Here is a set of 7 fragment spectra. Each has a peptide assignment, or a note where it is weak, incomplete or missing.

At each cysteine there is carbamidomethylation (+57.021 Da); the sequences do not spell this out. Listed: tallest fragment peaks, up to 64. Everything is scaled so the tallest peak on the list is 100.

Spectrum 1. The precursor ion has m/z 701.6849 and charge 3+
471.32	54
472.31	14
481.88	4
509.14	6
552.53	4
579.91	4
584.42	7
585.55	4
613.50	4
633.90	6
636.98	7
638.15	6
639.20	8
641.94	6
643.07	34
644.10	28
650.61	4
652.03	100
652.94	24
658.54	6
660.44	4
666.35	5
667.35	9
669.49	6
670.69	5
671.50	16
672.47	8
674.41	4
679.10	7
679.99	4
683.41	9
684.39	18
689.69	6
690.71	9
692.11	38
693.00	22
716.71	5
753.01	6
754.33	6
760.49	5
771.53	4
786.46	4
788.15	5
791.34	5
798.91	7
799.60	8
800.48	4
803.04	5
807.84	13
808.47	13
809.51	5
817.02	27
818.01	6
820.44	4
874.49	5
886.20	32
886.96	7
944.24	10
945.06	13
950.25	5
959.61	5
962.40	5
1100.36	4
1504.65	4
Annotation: 471.32 (y4), 472.31 (y4+i), 584.42 (y5), 671.50 (y6), 672.47 (y6+i), 760.49 (b14^2), 771.53 (b7), 799.60 (y7), 800.48 (y7+i), 807.84 (b15-H2O^2), 817.02 (b15^2), 886.20 (y16^2), 950.25 (y17^2)
Interpretation: GFKPPDEGPSEYQSIPLNK
Confidence: 99%
Share of listed intensity explained: 27%
Bond coverage: 7 of 18
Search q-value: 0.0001

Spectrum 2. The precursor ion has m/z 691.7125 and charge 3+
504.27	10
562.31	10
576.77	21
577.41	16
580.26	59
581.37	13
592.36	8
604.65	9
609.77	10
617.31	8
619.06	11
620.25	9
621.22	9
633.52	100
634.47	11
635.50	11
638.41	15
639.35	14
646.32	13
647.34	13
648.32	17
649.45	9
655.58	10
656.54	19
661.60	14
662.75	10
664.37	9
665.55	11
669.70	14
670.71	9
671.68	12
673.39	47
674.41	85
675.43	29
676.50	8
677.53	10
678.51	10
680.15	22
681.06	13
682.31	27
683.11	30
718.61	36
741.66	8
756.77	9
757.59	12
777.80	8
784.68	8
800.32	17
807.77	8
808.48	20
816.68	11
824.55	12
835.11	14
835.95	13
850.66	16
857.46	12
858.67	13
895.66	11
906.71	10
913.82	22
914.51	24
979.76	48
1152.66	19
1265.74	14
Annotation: 633.52 (b12^2), 638.41 (y5), 718.61 (b14^2), 800.32 (b15^2), 808.48 (y7), 857.46 (b16^2), 979.76 (b18^2), 1152.66 (b11), 1265.74 (b12)
Interpretation: LLSLSEPIADLLLGYDLMP
Confidence: 60%
Competing matches: none of these [40%]

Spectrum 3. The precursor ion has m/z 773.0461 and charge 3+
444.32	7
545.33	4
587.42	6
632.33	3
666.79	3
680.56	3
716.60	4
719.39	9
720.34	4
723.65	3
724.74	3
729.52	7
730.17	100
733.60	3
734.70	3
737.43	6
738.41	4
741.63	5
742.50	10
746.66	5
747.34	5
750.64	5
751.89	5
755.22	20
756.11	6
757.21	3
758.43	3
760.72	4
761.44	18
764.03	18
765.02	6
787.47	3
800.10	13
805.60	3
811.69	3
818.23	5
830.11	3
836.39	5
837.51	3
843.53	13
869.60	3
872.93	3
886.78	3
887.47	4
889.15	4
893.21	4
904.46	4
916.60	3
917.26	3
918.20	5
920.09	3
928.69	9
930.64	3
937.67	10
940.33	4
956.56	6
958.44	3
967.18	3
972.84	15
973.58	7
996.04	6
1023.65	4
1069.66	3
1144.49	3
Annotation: 545.33 (y5), 719.39 (y7), 720.34 (y7+i), 800.10 (b13^2), 843.53 (b14^2), 928.69 (b16-H2O^2 or y17-H2O^2), 937.67 (y17^2 or b16^2), 958.44 (b8), 1144.49 (b9)
Interpretation: EWQESGQLWVQQVSSTPATR
Confidence: 90%
Share of listed intensity explained: 15%
Bond coverage: 5 of 19
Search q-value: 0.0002

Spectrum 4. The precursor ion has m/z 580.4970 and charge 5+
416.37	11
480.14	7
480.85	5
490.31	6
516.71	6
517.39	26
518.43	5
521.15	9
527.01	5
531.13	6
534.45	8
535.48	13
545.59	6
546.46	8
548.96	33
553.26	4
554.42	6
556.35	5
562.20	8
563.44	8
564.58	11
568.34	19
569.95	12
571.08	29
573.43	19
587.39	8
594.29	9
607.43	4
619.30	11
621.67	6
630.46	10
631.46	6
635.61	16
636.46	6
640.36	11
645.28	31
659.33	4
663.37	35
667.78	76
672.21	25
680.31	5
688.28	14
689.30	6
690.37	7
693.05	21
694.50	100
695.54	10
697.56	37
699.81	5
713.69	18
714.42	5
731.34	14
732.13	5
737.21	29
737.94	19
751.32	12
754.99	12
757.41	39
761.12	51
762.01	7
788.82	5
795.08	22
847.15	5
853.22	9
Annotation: 416.37 (y3), 490.31 (b4), 517.39 (y4), 518.43 (y4+i), 619.30 (b5), 630.46 (y5), 645.28 (y16^3), 690.37 (b6), 757.41 (b19^3), 761.12 (y19^3 or y6), 853.22 (y14^2)
Interpretation: ITQFEAEFLDHVKGHQQEMLTQIR
Confidence: 99%
Share of listed intensity explained: 21%
Bond coverage: 8 of 23
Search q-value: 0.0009

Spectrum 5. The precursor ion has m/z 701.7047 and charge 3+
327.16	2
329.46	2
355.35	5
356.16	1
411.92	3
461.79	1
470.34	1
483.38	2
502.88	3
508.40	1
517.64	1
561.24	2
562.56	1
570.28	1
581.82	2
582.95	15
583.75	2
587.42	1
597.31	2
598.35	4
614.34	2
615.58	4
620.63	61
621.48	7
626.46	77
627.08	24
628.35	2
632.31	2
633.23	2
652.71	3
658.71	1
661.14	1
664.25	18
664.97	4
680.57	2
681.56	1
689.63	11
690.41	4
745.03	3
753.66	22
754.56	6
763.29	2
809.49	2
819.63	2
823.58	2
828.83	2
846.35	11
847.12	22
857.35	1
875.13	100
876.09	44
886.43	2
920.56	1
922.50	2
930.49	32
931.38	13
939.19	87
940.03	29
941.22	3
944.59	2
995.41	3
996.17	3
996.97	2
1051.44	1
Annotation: 582.95 (y10^2), 598.35 (b5), 626.46 (y16^3), 664.25 (y17^3), 689.63 (y12^2), 753.66 (y13^2), 846.35 (y14^2), 875.13 (y15^2), 939.19 (y16^2 or b8), 995.41 (y17^2)
Interpretation: ILQGWQNVLESYNTKPGR
Confidence: 99%
Share of listed intensity explained: 52%
Bond coverage: 7 of 17
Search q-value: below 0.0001

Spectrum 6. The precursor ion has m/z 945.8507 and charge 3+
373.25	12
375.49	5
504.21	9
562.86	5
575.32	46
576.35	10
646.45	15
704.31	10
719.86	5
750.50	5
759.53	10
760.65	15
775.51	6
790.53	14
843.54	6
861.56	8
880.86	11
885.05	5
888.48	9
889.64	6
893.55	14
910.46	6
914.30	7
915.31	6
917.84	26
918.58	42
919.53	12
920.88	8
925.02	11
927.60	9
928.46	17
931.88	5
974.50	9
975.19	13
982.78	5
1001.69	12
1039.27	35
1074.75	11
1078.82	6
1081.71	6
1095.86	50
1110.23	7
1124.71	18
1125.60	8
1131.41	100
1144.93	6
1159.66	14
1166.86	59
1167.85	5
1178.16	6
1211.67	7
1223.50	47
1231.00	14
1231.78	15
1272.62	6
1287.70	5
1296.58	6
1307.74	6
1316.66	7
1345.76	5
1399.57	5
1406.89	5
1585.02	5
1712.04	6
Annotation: 373.25 (y3-H2O), 504.21 (y4), 575.32 (y5), 576.35 (y5+i), 646.45 (y6), 704.31 (b14^2), 759.53 (y7), 760.65 (b15^2), 790.53 (b9), 861.56 (b17^2), 888.48 (y8), 889.64 (y8+i), 917.84 (b18^2), 918.58 (b10), 919.53 (b10+i), 974.50 (b19^2), 1001.69 (y9), 1039.27 (b20^2), 1095.86 (b21^2), 1131.41 (b22^2), 1166.86 (b23^2), 1211.67 (y11-H2O), 1223.50 (b24^2), 1287.70 (b25^2), 1307.74 (b13), 1316.66 (y12), 1406.89 (b14)
Interpretation: IPPGGIAALQPEYVISDLLEIAAIEDK
Confidence: 90%
Share of listed intensity explained: 66%
Bond coverage: 14 of 26
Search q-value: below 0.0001

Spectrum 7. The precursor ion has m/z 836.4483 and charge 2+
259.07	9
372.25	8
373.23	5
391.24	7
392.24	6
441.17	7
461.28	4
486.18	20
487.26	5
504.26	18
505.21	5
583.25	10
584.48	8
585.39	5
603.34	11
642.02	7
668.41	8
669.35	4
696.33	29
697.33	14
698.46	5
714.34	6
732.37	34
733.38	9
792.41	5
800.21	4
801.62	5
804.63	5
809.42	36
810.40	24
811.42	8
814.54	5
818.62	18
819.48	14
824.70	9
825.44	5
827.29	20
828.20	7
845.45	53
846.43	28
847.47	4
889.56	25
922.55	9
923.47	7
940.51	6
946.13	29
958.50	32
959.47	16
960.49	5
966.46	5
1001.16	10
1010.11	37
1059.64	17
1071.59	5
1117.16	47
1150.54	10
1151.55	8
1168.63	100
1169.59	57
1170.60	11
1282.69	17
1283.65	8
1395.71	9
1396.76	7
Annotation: 259.07 (b2-H2O), 372.25 (b3-H2O), 391.24 (y3), 486.18 (b4-H2O), 504.26 (y4 or b4), 583.25 (b5-H2O), 603.34 (y5), 642.02 (y11^2), 696.33 (b6-H2O), 732.37 (y6), 733.38 (y6+i), 809.42 (b7-H2O), 845.45 (y7), 846.43 (y7+i), 922.55 (b8-H2O), 958.50 (y8), 959.47 (y8+i), 1071.59 (y9), 1150.54 (b10-H2O), 1168.63 (y10), 1169.59 (y10+i), 1282.69 (y11), 1283.65 (y11+i), 1395.71 (y12), 1396.76 (y12+i)
Interpretation: EM(ox)LNPLIIEVIEDK
Confidence: 99%
Share of listed intensity explained: 57%
Bond coverage: 9 of 13
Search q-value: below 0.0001

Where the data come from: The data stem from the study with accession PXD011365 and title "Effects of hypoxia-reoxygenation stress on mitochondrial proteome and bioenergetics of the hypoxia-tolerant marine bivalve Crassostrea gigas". The sample is from Magallana gigas. Recorded for this sample: material: gill mitochondria; extract: phosphoprotein-enriched mitochondrial proteins. Digestion protease: trypsin. Expect fragment mass errors of up to 0.5 m/z.